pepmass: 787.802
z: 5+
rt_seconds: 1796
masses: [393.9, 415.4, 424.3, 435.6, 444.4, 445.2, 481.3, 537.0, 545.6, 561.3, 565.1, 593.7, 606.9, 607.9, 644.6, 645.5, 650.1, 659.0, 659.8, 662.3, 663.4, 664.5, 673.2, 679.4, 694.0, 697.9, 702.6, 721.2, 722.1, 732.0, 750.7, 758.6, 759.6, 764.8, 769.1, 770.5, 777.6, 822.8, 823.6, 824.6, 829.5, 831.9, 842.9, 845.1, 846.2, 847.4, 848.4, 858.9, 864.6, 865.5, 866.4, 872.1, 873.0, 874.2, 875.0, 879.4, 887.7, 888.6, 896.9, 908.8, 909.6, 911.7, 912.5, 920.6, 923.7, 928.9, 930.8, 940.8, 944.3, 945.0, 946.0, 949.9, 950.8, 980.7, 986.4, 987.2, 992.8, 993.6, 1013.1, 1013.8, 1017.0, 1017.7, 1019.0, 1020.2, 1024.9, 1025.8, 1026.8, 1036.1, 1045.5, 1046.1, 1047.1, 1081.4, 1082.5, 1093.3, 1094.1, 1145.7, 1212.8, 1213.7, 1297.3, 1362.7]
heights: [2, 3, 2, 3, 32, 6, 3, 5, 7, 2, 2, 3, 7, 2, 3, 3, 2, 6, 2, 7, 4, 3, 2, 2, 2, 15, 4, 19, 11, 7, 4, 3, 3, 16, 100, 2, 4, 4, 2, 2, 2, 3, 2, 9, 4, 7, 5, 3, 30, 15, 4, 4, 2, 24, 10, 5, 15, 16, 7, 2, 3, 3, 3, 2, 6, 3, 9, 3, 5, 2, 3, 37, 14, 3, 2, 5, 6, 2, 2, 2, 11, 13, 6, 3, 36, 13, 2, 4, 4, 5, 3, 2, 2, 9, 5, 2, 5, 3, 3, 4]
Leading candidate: HSKPTQANPQGGISNQEAPIHVSNVMPLDPKTGEVTR
Confidence in the match: very high, 99%
Formula: C167H272N52O56S; Calculated monoisotopic mass: 3933.9755 Da; Protein: Large ribosomal subunit protein uL24 (rplX, P0CI78); Location: 44-80; Species: Bacillus subtilis
Marked peaks: y8 = 887.7; y8^2 = 444.4; y11 = 1212.8; y19^3 = 697.9; y20^3 = 721.2; y23^3 = 845.1; y24^3 = 874.2; y26^3 = 930.8; y27^3 = 949.9; y29^3 = 1024.9; b8 = 864.6; b29^3 = 1017.0; b8 13C = 865.5; y11 13C = 1213.7

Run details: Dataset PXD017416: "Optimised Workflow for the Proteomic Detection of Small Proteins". Sample: Bacillus subtilis subsp. subtilis str. 168. Recorded for this sample: strain: 168 trp+; material: cells (intracellular proteins); extract: Arg-C digest; method: LTQ Orbitrap Elite, CID. Fragmented using CID. Fragments were measured at unit resolution, so match them within 0.5 m/z.